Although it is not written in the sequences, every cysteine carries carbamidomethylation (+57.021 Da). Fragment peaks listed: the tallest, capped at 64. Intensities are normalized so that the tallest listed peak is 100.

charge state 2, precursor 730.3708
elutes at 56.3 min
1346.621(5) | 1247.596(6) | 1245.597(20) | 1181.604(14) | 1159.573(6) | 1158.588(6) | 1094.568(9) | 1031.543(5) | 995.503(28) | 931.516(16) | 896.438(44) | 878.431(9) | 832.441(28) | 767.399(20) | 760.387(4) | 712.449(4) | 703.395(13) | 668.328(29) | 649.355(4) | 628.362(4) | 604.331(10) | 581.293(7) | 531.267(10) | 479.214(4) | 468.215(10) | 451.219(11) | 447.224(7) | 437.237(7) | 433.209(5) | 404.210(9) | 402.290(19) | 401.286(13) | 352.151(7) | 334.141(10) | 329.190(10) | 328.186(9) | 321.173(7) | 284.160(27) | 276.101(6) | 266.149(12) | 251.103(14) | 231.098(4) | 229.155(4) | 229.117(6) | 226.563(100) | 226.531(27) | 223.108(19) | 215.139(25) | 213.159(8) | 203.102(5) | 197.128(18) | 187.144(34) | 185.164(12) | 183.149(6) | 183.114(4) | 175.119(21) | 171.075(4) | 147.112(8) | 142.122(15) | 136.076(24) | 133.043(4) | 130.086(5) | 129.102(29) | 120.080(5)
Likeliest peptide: ITSYVEVSLM(+15.99)SSK, probability 99%
Modifications: oxidation on M10; Elemental formula: C63H106N14O23S; Monoisotopic mass: 1458.7276 Da; Error: -0.4 ppm; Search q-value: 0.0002; Species: Fervidobacterium pennivorans
Peak labels: y1 +K = 147.112, y3 +SS = 321.173, y4 +M(+15.99) = 468.215, y5 +L = 581.293, y6 +S = 668.328, y7 +V = 767.399, y8 +E = 896.438, y9 +V = 995.503, y10 +Y = 1158.588, y11 +S = 1245.597, b2 +IT = 215.139, y1-H2O = 129.102, y1-NH3 = 130.086, y4-CH4SO = 404.210, y6-CH4SO = 604.331, y7-CH4SO = 703.395, y8-CH4SO = 832.441, y8-H2O = 878.431, y10-CH4SO = 1094.568, y11-CH4SO = 1181.604, b2-H2O = 197.128, b3-H2O = 284.160, b4-H2O = 447.224, a2 = 187.144, int(VEV) = 328.186, int(TSY-H2O) = 334.141, int(TSY) = 352.151, int(TSYV) = 451.219, int(SYVE) = 479.214, immonium Y = 136.076

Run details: The sample derives from Fervidobacterium pennivorans DSM 9078. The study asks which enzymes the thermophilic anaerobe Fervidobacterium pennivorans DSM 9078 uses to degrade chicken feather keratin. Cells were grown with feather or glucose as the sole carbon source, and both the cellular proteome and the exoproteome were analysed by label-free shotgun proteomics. Sample details: strain: DSM 9078; genome: CP003260. Digestion of the proteins employed trypsin. Mass spectrometer: Orbitrap Exploris 480.